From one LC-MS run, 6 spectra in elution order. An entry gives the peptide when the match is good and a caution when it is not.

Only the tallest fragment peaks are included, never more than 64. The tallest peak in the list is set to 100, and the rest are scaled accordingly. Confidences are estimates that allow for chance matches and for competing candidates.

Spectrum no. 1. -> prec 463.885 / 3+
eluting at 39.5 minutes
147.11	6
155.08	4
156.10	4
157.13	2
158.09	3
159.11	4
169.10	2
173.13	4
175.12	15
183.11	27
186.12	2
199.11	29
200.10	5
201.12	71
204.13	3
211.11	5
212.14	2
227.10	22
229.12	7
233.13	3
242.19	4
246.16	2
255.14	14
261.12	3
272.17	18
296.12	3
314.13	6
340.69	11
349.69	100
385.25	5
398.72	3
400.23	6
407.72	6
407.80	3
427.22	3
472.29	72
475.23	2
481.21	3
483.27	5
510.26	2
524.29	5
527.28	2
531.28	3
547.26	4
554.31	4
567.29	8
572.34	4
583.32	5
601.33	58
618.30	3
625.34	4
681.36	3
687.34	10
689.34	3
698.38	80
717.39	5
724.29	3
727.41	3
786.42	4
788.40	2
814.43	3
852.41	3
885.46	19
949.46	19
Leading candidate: HN[+0.9840]DLENVGYTAR - less likely, 35%
Neutral mass: 1388.633 Da
Assigned peaks:
147.11	6 [unknown]
155.08	4 [unknown]
156.10	4 [unknown]
157.13	2 [unknown]
158.09	3 [y1-NH3]
159.11	4 [unknown]
169.10	2 [unknown]
173.13	4 [unknown]
175.12	15 [y1]
183.11	27 [unknown]
186.12	2 [unknown]
199.11	29 [unknown]
200.10	5 [unknown]
201.12	71 [unknown]
204.13	3 [unknown]
211.11	5 [unknown]
212.14	2 [unknown]
227.10	22 [unknown]
229.12	7 [unknown]
233.13	3 [unknown]
242.19	4 [unknown]
246.16	2 [y2]
255.14	14 [unknown]
261.12	3 [unknown]
272.17	18 [unknown]
296.12	3 [unknown]
314.13	6 [unknown]
340.69	11 [unknown]
349.69	100 [unknown]
385.25	5 [unknown]
398.72	3 [unknown]
400.23	6 [unknown]
407.72	6 [unknown]
407.80	3 [unknown]
427.22	3 [unknown]
472.29	72 [unknown]
475.23	2 [unknown]
481.21	3 [b4]
483.27	5 [unknown]
510.26	2 [y4]
524.29	5 [unknown]
527.28	2 [unknown]
531.28	3 [unknown]
547.26	4 [unknown]
554.31	4 [unknown]
567.29	8 [y5]
572.34	4 [unknown]
583.32	5 [unknown]
601.33	58 [unknown]
618.30	3 [unknown]
625.34	4 [unknown]
681.36	3 [unknown]
687.34	10 [unknown]
689.34	3 [unknown]
698.38	80 [unknown]
717.39	5 [unknown]
724.29	3 [b6]
727.41	3 [unknown]
786.42	4 [unknown]
788.40	2 [unknown]
814.43	3 [unknown]
852.41	3 [unknown]
885.46	19 [unknown]
949.46	19 [unknown]

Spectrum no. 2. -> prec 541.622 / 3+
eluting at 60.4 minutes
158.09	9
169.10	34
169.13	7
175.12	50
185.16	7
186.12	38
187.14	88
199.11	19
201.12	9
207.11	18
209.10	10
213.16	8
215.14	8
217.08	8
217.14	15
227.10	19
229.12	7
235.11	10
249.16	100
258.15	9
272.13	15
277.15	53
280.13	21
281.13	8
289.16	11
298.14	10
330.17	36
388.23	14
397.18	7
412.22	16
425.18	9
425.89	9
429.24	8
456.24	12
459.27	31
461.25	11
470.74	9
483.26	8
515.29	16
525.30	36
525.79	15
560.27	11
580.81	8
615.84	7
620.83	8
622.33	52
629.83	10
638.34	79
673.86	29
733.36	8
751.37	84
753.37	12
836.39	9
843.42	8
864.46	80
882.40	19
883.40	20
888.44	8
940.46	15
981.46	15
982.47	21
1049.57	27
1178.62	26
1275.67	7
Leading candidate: IYAPEK[+57.0215]IEYAVNR - more likely than not, 75%
Neutral mass: 1621.844 Da
Assigned peaks:
158.09	9 [y1-NH3]
169.10	34 [internal-AP]
169.13	7 [unknown]
175.12	50 [y1]
185.16	7 [unknown]
186.12	38 [unknown]
187.14	88 [unknown]
199.11	19 [internal-PE-CO]
201.12	9 [unknown]
207.11	18 [internal-YA-CO]
209.10	10 [unknown]
213.16	8 [unknown]
215.14	8 [unknown]
217.08	8 [unknown]
217.14	15 [unknown]
227.10	19 [internal-PE]
229.12	7 [unknown]
235.11	10 [internal-YA]
249.16	100 [a2]
258.15	9 [unknown]
272.13	15 [y2-NH3]
277.15	53 [b2]
280.13	21 [internal-APE-H2O]
281.13	8 [unknown]
289.16	11 [y2]
298.14	10 [internal-APE]
330.17	36 [unknown]
388.23	14 [y3]
397.18	7 [unknown]
412.22	16 [internal-PEK[+57.0215]]
425.18	9 [unknown]
425.89	9 [y10+++]
429.24	8 [unknown]
456.24	12 [unknown]
459.27	31 [y4]
461.25	11 [unknown]
470.74	9 [unknown]
483.26	8 [internal-APEK[+57.0215]]
515.29	16 [unknown]
525.30	36 [y8++]
525.79	15 [unknown]
560.27	11 [unknown]
580.81	8 [y9-H2O++]
615.84	7 [unknown]
620.83	8 [unknown]
622.33	52 [y5]
629.83	10 [unknown]
638.34	79 [y10++]
673.86	29 [y11++]
733.36	8 [y6-H2O]
751.37	84 [y6]
753.37	12 [unknown]
836.39	9 [unknown]
843.42	8 [unknown]
864.46	80 [y7]
882.40	19 [unknown]
883.40	20 [unknown]
888.44	8 [unknown]
940.46	15 [unknown]
981.46	15 [unknown]
982.47	21 [unknown]
1049.57	27 [y8]
1178.62	26 [y9]
1275.67	7 [y10]

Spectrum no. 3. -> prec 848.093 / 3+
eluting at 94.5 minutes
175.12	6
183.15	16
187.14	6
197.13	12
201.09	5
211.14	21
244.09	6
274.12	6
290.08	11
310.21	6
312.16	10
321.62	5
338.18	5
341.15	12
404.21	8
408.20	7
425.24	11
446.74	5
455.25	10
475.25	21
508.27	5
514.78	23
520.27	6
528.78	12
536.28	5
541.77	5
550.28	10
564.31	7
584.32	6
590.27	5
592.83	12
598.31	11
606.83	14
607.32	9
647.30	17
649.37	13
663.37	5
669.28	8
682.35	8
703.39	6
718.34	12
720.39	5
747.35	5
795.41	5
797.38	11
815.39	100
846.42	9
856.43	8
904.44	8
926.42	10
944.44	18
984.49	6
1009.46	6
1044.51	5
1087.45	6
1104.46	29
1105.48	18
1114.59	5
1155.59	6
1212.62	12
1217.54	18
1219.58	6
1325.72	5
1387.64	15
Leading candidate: LPVNGQK[+58.0055]NFVGILC[+57.0215]EPAGDAGAEK - more likely than not, 70%
Neutral mass: 2541.257 Da
Assigned peaks:
175.12	6 [unknown]
183.15	16 [a2]
187.14	6 [unknown]
197.13	12 [internal-PV]
201.09	5 [internal-AE]
211.14	21 [b2]
244.09	6 [internal-AGD]
274.12	6 [internal-LC[+57.0215]]
290.08	11 [internal-C[+57.0215]E]
310.21	6 [b3]
312.16	10 [unknown]
321.62	5 [unknown]
338.18	5 [unknown]
341.15	12 [internal-PAGD]
404.21	8 [y4]
408.20	7 [y9++]
425.24	11 [unknown]
446.74	5 [unknown]
455.25	10 [b8++]
475.25	21 [y5]
508.27	5 [unknown]
514.78	23 [unknown]
520.27	6 [b9-NH3++]
528.78	12 [b9++]
536.28	5 [unknown]
541.77	5 [unknown]
550.28	10 [unknown]
564.31	7 [unknown]
584.32	6 [unknown]
590.27	5 [y6]
592.83	12 [unknown]
598.31	11 [b11-NH3++]
606.83	14 [b11++]
607.32	9 [unknown]
647.30	17 [y7]
649.37	13 [unknown]
663.37	5 [b12++]
669.28	8 [unknown]
682.35	8 [internal-PVNGQK[+58.0055]]
703.39	6 [unknown]
718.34	12 [y8]
720.39	5 [unknown]
747.35	5 [unknown]
795.41	5 [unknown]
797.38	11 [y9-H2O]
815.39	100 [y9]
846.42	9 [unknown]
856.43	8 [unknown]
904.44	8 [unknown]
926.42	10 [y10-H2O]
944.44	18 [y10]
984.49	6 [unknown]
1009.46	6 [unknown]
1044.51	5 [unknown]
1087.45	6 [y11-NH3]
1104.46	29 [y11]
1105.48	18 [unknown]
1114.59	5 [unknown]
1155.59	6 [b10]
1212.62	12 [b11]
1217.54	18 [y12]
1219.58	6 [unknown]
1325.72	5 [b12]
1387.64	15 [y14]

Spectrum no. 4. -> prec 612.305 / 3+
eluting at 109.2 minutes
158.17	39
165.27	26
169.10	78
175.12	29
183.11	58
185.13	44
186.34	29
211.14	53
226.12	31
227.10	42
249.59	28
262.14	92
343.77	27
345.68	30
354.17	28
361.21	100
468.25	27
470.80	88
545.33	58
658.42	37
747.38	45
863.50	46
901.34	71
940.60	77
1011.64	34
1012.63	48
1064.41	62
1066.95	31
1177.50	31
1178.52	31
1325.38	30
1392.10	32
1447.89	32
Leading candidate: [-18.0106]-EVMGYSHDYLLAIVDK - about even, 40%
Neutral mass: 1833.893 Da
Assigned peaks:
158.17	39 [unknown]
165.27	26 [unknown]
169.10	78 [unknown]
175.12	29 [unknown]
183.11	58 [a2]
185.13	44 [unknown]
186.34	29 [unknown]
211.14	53 [unknown]
226.12	31 [unknown]
227.10	42 [unknown]
249.59	28 [unknown]
262.14	92 [y2]
343.77	27 [unknown]
345.68	30 [unknown]
354.17	28 [unknown]
361.21	100 [y3]
468.25	27 [unknown]
470.80	88 [unknown]
545.33	58 [y5]
658.42	37 [y6]
747.38	45 [y13++]
863.50	46 [unknown]
901.34	71 [b8]
940.60	77 [unknown]
1011.64	34 [unknown]
1012.63	48 [unknown]
1064.41	62 [b9]
1066.95	31 [unknown]
1177.50	31 [b10]
1178.52	31 [unknown]
1325.38	30 [unknown]
1392.10	32 [unknown]
1447.89	32 [unknown]

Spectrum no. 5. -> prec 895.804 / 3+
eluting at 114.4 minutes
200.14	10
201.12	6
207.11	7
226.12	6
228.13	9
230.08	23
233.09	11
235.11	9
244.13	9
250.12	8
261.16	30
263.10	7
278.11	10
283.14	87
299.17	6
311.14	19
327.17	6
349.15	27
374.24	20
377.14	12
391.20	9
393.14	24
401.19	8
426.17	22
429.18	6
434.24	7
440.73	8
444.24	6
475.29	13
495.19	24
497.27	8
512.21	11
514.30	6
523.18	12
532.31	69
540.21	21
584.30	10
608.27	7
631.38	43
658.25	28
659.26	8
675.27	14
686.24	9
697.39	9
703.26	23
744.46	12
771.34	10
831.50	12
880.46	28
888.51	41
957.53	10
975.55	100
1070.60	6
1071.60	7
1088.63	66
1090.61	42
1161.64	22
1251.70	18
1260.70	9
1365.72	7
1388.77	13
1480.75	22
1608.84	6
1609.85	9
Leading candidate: YANIAAALSTTGYGAVAPIPHAETVRA - highly likely, 90%
Calculated mass: 2684.3922 Da | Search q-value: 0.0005 | From protein: 2-Keto-3-deoxygluconate kinase (kdgK, Q1LDZ5) | Neutral mass: 2684.390 Da
Assigned peaks:
200.14	10 [unknown]
201.12	6 [unknown]
207.11	7 [a2]
226.12	6 [unknown]
228.13	9 [internal-GAV]
230.08	23 [unknown]
233.09	11 [unknown]
235.11	9 [b2]
244.13	9 [unknown]
250.12	8 [unknown]
261.16	30 [unknown]
263.10	7 [unknown]
278.11	10 [internal-GYG]
283.14	87 [unknown]
299.17	6 [internal-ANI]
311.14	19 [unknown]
327.17	6 [unknown]
349.15	27 [b3]
374.24	20 [unknown]
377.14	12 [unknown]
391.20	9 [internal-YGAV]
393.14	24 [unknown]
401.19	8 [unknown]
426.17	22 [unknown]
429.18	6 [unknown]
434.24	7 [unknown]
440.73	8 [y8++]
444.24	6 [unknown]
475.29	13 [unknown]
495.19	24 [unknown]
497.27	8 [unknown]
512.21	11 [unknown]
514.30	6 [unknown]
523.18	12 [unknown]
532.31	69 [unknown]
540.21	21 [unknown]
584.30	10 [unknown]
608.27	7 [unknown]
631.38	43 [unknown]
658.25	28 [unknown]
659.26	8 [unknown]
675.27	14 [unknown]
686.24	9 [unknown]
697.39	9 [unknown]
703.26	23 [unknown]
744.46	12 [unknown]
771.34	10 [unknown]
831.50	12 [unknown]
880.46	28 [y8]
888.51	41 [unknown]
957.53	10 [unknown]
975.55	100 [y9-H2O]
1070.60	6 [unknown]
1071.60	7 [unknown]
1088.63	66 [unknown]
1090.61	42 [y10]
1161.64	22 [y11]
1251.70	18 [unknown]
1260.70	9 [y12]
1365.72	7 [unknown]
1388.77	13 [y14]
1480.75	22 [unknown]
1608.84	6 [y16]
1609.85	9 [y16 isotope]

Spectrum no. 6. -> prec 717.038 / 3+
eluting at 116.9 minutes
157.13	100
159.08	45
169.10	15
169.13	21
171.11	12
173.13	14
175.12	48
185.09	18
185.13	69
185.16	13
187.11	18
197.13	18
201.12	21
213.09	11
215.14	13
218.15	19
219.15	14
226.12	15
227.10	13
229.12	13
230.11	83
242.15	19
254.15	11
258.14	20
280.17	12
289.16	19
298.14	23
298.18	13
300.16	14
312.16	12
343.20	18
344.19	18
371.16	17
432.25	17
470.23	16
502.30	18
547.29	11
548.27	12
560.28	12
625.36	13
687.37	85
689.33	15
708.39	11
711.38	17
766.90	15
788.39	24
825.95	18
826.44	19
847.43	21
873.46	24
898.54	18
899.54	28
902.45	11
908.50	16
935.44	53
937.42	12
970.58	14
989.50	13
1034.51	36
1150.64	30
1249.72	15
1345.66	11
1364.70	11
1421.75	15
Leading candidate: SAALLAGDVDVIESVPSADVAK + a sodium ion in place of a proton (+21.982 Da) (site open) - about even, 40%
Neutral mass: 2148.092 Da
Assigned peaks:
157.13	100 [unknown]
159.08	45 [b2]
169.10	15 [unknown]
169.13	21 [unknown]
171.11	12 [unknown]
173.13	14 [unknown]
175.12	48 [unknown]
185.09	18 [unknown]
185.13	69 [unknown]
185.16	13 [unknown]
187.11	18 [unknown]
197.13	18 [unknown]
201.12	21 [y2-NH3]
213.09	11 [unknown]
215.14	13 [unknown]
218.15	19 [y2]
219.15	14 [unknown]
226.12	15 [unknown]
227.10	13 [unknown]
229.12	13 [unknown]
230.11	83 [b3]
242.15	19 [internal-LAG]
254.15	11 [unknown]
258.14	20 [unknown]
280.17	12 [unknown]
289.16	19 [unknown]
298.14	23 [unknown]
298.18	13 [unknown]
300.16	14 [unknown]
312.16	12 [unknown]
343.20	18 [b4]
344.19	18 [y7++]
371.16	17 [internal-PSAD]
432.25	17 [y4]
470.23	16 [internal-PSADV]
502.30	18 [unknown]
547.29	11 [unknown]
548.27	12 [unknown]
560.28	12 [unknown]
625.36	13 [unknown]
687.37	85 [y7]
689.33	15 [unknown]
708.39	11 [unknown]
711.38	17 [prec-NH3+++]
766.90	15 [unknown]
788.39	24 [unknown]
825.95	18 [unknown]
826.44	19 [unknown]
847.43	21 [y17++]
873.46	24 [y9]
898.54	18 [unknown]
899.54	28 [unknown]
902.45	11 [unknown]
908.50	16 [unknown]
935.44	53 [b10]
937.42	12 [unknown]
970.58	14 [unknown]
989.50	13 [unknown]
1034.51	36 [b11]
1150.64	30 [unknown]
1249.72	15 [unknown]
1345.66	11 [b14-H2O]
1364.70	11 [unknown]
1421.75	15 [unknown]

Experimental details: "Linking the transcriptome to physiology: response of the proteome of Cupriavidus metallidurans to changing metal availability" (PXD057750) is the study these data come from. The biological material was derived from Cupriavidus metallidurans CH34. Recorded for this sample: medium: Tris-buffered mineral salt medium with sodium gluconate. Proteins were digested with trypsin. Mass spectrometer: Orbitrap Exploris 480. Fragmentation method: HCD.